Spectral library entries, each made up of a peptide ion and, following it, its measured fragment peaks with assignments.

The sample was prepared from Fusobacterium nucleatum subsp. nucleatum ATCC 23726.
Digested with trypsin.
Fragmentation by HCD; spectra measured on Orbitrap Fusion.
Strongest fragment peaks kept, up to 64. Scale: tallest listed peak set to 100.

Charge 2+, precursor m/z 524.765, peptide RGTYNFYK
102.05	8	?
110.07	24	?
120.08	45	imm F
129.07	12	?
129.10	41	y1-H2O
130.09	28	y1-NH3
136.08	67	imm Y
136.09	8	?
145.10	19	?
147.11	38	y1
166.06	15	?
170.12	8	?
173.09	12	?
173.46	7	?
175.12	28	?
181.11	25	?
187.11	7	?
192.08	27	?
197.13	38	?
200.14	12	?
202.08	8	?
209.10	71	?
215.14	100	?
218.15	13	?
225.12	9	?
228.13	13	?
243.13	11	?
252.11	7	?
290.15	10	?
295.19	7	?
296.19	8	?
308.16	11	?
310.18	14	y2
319.20	30	?
323.15	14	?
326.17	18	?
351.20	8	?
356.16	6	?
374.17	8	?
432.28	7	?
467.30	12	?
478.24	15	b4
484.32	46	?
487.25	7	?
489.28	15	?
507.28	7	?
515.29	8	?
516.29	9	?
546.33	7	?
564.29	7	a5
575.26	7	b5-NH3
592.28	62	b5
613.37	15	?
633.36	39	?
694.33	8	?
704.39	21	?
711.36	60	a6
726.45	29	?
739.35	38	b6
805.44	38	?
823.47	13	?
840.49	81	?
874.42	25	a7
902.41	8	b7
Assignment confidence: fairly high

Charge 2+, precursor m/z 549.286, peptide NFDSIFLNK
104.05	6	?
112.11	13	?
120.08	100	imm F
129.10	46	y1-H2O
130.07	17	?
130.09	10	y1-NH3
136.08	50	?
143.12	7	?
147.11	23	y1
172.08	6	?
173.13	9	internal-SI-CO
175.09	24	?
175.12	17	?
183.15	55	?
199.18	10	?
201.12	12	internal-SI
209.09	6	?
211.14	28	?
217.10	37	?
222.66	6	?
226.12	18	?
228.13	7	internal-LN
233.17	18	?
234.12	89	a2
235.11	11	internal-FD-CO
244.13	19	y2-NH3
245.09	17	b2-NH3
251.10	8	?
261.16	65	y2
262.12	17	b2
263.10	6	internal-FD
298.14	29	internal-DSI-H2O
316.15	28	internal-DSI
318.11	6	?
324.23	6	?
343.09	8	?
347.23	6	?
348.19	14	internal-SIF
360.12	8	b3-NH3
374.24	31	y3
375.20	7	internal-FLN
376.19	7	?
377.15	6	b3
388.23	14	?
417.22	6	?
445.21	12	?
463.22	17	internal-FDSI
473.20	7	?
476.27	7	?
491.78	6	?
501.32	11	?
521.31	43	y4
556.30	6	?
630.36	7	?
634.39	8	y5
635.35	10	?
662.34	9	?
721.43	19	y6
734.42	9	?
775.42	13	?
836.45	24	y7
871.43	8	?
888.51	11	?
993.51	6	?
Assignment confidence: high